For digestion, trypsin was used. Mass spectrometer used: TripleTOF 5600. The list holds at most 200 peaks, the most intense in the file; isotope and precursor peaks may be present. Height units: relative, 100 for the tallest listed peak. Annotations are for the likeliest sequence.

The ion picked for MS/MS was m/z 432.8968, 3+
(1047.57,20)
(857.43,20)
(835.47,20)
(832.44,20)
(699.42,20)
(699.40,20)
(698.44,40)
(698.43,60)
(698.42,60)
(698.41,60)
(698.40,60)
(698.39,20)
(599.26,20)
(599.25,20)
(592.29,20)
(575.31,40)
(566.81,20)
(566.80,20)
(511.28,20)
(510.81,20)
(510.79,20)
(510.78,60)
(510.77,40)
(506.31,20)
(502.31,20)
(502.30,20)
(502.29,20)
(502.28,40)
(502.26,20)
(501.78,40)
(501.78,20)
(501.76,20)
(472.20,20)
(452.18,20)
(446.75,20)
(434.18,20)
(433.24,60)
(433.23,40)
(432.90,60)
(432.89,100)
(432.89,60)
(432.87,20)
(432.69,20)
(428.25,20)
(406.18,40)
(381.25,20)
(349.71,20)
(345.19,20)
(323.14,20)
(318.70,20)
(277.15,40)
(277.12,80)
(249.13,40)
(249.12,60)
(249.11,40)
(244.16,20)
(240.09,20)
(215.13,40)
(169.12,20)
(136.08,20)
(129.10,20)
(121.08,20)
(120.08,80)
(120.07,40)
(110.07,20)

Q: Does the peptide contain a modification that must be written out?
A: No, there is none to report.

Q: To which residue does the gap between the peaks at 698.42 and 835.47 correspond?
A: The residue matching the gap of 137.05 is histidine (H), residue mass 137.06.

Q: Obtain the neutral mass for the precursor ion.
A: Using (m/z − 1.00728) × 3, the mass is 1295.669 Da.

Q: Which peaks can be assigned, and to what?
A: 110.07 -> imm H; 120.08 -> imm F; 121.08 -> imm F isotope; 249.13 -> a2; 277.12 -> b2; 323.14 -> int QGH; 349.71 -> y7^2+; 381.25 -> int PVAL; 432.89 -> p^3+; 433.23 -> p^3+ isotope; 446.75 -> y9^2+; 502.28 -> y10-NH3^2+; 502.29 -> y5; 510.78 -> y10^2+; 511.28 -> y10^2+ isotope; 566.80 -> y11-NH3^2+; 575.31 -> y11^2+; 599.26 -> b5; 698.42 -> y7; 835.47 -> y8

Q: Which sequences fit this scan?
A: FEQGHPVALNGK
Assignment confidence: 0.99
Runners-up: none found

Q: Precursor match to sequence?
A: The m/z calculates to 432.8947, so the error is +4.9 ppm.

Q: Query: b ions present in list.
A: b2 and b5.

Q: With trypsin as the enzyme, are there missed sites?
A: Missed sites: 0.